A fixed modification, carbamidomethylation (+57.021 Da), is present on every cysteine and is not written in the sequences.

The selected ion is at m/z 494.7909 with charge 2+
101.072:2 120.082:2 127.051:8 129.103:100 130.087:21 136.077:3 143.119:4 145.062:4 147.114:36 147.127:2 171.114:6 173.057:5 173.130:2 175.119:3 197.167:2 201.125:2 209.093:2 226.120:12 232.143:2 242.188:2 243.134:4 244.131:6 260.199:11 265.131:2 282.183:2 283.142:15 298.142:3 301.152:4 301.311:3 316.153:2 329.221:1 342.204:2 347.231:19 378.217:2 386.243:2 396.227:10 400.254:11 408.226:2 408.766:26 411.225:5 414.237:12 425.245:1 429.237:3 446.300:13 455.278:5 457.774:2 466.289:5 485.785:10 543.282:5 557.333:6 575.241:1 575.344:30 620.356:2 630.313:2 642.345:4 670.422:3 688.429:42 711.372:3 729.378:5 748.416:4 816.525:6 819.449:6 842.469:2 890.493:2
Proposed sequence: GDKLEVSLK
Estimated confidence: near certain
Chemical formula: C43H77N11O15
Calculated monoisotopic mass: 987.5601 Da
Precursor mass error: +7.3 ppm
Cleavages seen: 7 of 8
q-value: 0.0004
Source protein: Transforming growth factor-beta-induced protein ig-h3 (TGFBI, Q15582)
Neutral mass: 987.567 Da
Peak labels:
147.114  y1
260.199  y2
347.231  y3
446.300  y4
575.344  y5
688.429  y6
816.525  y7
408.766  y7++
173.057  b2
301.152  b3
414.237  b4
543.282  b5
642.345  b6
729.378  b7
842.469  b8
129.103  y1-H2O
130.087  y1-NH3
242.188  y2-H2O
329.221  y3-H2O
557.333  y5-H2O
670.422  y6-H2O
400.254  y7-NH3++
283.142  b3-H2O
396.227  b4-H2O
711.372  b7-H2O
145.062  a2
386.243  a4
485.785  precursor-H2O++
173.130  SL-CO internal
201.125  SL internal
243.134  LE internal
244.131  DK internal
298.142  EVS-H2O internal
316.153  EVS internal
342.204  LEV internal
429.237  LEVS internal

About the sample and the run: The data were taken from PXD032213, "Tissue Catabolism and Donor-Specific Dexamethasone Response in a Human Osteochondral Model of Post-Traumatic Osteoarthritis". Biological source: Homo sapiens. Proteins were digested with trypsin. The instrument in this experiment was Q Exactive HF-X; ions were fragmented by HCD.